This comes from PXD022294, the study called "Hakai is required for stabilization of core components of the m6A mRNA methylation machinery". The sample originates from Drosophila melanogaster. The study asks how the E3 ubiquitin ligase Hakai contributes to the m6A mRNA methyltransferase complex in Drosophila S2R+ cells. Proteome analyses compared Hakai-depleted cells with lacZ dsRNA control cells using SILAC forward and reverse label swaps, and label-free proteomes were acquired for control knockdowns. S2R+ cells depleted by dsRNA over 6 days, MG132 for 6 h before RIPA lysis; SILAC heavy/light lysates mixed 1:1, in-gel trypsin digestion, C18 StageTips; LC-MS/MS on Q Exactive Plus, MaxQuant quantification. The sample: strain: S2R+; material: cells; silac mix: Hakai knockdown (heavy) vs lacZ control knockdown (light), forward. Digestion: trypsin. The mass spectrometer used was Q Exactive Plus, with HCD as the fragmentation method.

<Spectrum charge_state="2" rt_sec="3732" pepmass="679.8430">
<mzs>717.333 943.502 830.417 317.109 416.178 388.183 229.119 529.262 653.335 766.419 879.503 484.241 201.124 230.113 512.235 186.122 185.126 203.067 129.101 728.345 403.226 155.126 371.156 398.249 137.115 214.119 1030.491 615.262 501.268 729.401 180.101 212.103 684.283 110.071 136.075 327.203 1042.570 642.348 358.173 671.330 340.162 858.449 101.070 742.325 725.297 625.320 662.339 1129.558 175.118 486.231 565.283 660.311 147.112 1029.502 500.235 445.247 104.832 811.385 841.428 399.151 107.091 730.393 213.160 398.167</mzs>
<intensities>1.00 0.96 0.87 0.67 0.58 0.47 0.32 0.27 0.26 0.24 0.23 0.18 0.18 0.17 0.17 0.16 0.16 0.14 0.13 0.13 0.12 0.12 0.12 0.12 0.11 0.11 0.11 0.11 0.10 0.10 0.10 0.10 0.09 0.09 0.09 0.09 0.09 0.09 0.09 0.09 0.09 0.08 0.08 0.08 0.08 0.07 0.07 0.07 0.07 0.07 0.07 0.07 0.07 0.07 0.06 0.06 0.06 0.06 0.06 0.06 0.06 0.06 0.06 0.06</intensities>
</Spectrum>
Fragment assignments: 137.115 [y1-H2O], 155.126 [y1], 186.122 [int. NV-CO], 203.067 [b2], 213.160 [int. VL], 214.119 [int. NV], 317.109 [b3], 327.203 [int. NVL], 388.183 [a4], 398.167 [b4-H2O], 398.249 [y4], 399.151 [b4-NH3], 416.178 [b4], 501.268 [a5], 512.235 [b5-NH3], 529.262 [b5], 625.320 [b6-NH3], 642.348 [b6], 653.335 [y7-CH4SO], 660.311 [y6], 671.330 [precursor-NH3^2], 717.333 [y7], 766.419 [y8-CH4SO], 830.417 [y8], 879.503 [y9-CH4SO], 943.502 [y9], 1042.570 [y10]
Rank 1: SDNVLLGM(ox)DGSVK(+8) (confidence 0.99)
PTMs: oxidation on M8 and a heavy SILAC label on K13
Molecular formula: C49[13C]6H95N13[15N]2O22S
Monoisotopic mass: 1357.6639 Da
Mass error: +5.6 ppm
Intensity explained: 66%
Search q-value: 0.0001
Protein match: non-specific serine/threonine protein kinase (Pak3, A0A0B4KGS4)
Taxon: Drosophila melanogaster
Neutral mass: 1357.671 Da
Order not shown by the fragments: S1-D2, M8-D9, G10-V12